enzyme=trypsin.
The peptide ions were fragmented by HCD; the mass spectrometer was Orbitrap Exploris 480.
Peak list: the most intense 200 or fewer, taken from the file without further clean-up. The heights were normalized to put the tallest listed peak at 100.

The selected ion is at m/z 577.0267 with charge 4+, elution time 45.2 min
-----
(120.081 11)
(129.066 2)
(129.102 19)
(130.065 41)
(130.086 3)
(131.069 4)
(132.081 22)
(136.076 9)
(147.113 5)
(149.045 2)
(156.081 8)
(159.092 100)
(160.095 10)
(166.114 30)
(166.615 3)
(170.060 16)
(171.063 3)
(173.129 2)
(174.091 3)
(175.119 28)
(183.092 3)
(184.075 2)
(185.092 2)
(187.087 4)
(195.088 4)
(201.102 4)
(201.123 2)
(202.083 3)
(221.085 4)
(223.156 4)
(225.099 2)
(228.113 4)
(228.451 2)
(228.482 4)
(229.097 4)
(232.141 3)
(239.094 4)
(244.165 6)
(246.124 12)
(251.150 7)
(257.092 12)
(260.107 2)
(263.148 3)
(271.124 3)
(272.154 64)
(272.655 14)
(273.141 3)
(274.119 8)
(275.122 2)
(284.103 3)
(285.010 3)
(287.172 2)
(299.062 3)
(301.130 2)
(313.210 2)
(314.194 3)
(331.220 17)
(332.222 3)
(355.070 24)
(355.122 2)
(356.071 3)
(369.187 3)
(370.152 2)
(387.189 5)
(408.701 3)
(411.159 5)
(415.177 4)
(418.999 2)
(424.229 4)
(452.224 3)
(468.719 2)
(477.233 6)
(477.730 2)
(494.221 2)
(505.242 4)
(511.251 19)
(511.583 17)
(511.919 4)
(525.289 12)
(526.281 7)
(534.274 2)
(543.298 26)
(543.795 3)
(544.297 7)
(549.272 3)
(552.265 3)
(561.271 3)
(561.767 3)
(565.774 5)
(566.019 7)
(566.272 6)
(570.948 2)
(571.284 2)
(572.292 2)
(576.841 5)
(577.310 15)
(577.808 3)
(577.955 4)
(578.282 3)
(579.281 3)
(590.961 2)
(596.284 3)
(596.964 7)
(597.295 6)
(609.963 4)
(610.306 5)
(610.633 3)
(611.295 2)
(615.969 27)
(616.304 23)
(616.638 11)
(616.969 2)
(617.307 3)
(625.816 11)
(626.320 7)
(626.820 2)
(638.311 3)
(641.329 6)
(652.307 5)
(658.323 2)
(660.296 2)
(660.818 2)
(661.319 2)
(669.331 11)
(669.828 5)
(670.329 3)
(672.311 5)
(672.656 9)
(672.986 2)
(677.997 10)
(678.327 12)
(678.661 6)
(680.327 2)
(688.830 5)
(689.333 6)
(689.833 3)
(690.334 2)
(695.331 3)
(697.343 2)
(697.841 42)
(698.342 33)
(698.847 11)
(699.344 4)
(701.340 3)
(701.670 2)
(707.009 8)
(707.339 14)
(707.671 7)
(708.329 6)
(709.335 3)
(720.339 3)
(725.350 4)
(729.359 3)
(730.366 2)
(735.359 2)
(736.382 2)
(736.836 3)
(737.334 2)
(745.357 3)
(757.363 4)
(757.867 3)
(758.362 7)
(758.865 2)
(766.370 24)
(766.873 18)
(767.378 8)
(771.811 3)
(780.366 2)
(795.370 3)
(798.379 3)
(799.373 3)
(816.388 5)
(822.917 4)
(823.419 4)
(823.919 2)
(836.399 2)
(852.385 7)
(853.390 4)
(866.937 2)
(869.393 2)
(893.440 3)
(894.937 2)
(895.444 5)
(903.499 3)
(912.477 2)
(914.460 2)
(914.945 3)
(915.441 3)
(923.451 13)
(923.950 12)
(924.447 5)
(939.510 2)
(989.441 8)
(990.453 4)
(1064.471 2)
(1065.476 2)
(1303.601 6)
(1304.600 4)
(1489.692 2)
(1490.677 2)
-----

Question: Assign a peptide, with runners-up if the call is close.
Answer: WSWGGSLHGSPSIHSADPDRR (99%)

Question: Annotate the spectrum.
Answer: 159.092 W immonium, 160.095 W immonium iso1, 166.114 y2++, 166.615 y2++ iso1, 173.129 int SL-CO, 175.119 y1, 185.092 int SP, 195.088 int HG, 201.123 int SL, 202.083 int GGS, 223.156 int LH-CO, 225.099 int HS, 246.124 a2, 251.150 int LH, 263.148 y4-H2O++, 272.154 y4++, 272.655 y4++ iso1, 274.119 b2, 275.122 b2 iso1, 301.130 int WGG, 313.210 y2-H2O, 314.194 y2-NH3, 331.220 y2, 332.222 y2 iso1, 369.187 int PDR, 408.701 y7++, 411.159 int HSAD, 468.719 y8-NH3++, 477.233 y8++, 477.730 y8++ iso1, 511.251 y14+++, 511.583 y14+++ iso1, 511.919 y14+++ iso2, 525.289 y4-H2O, 543.298 y4, 544.297 y4 iso1, 596.964 y17+++, 597.295 y17+++ iso1, 615.969 y18+++, 616.304 y18+++ iso1, 616.638 y18+++ iso2, 616.969 y18+++ iso3, 625.816 y11++, 626.320 y11++ iso1, 626.820 y11++ iso2, 658.323 y5, 660.818 y12-NH3++, 661.319 y12-NH3++ iso1, 669.331 y12++, 669.828 y12++ iso1, 670.329 y12++ iso2, 677.997 y19+++, 678.327 y19+++ iso1, 678.661 y19+++ iso2, 688.830 y13-H2O++, 689.333 y13-NH3++, 689.833 y13-NH3++ iso1, 690.334 y13-NH3++ iso2, 697.841 y13++, 698.342 y13++ iso1, 698.847 y13++ iso2, 699.344 y13++ iso3, 707.009 y20+++, 707.339 y20+++ iso1, 707.671 y20+++ iso2, 729.359 y6, 730.366 y6 iso1, 745.357 b14++, 757.363 y14-H2O++, 757.867 y14-H2O++ iso1, 766.370 y14++, 766.873 y14++ iso1, 767.378 y14++ iso2, 798.379 y7-H2O, 799.373 y7-NH3, 822.917 y15++, 823.419 y15++ iso1, 823.919 y15++ iso2, 894.937 y17++, 914.945 y18-NH3++, 915.441 y18-NH3++ iso1, 923.451 y18++, 923.950 y18++ iso1, 924.447 y18++ iso2, 1489.692 b14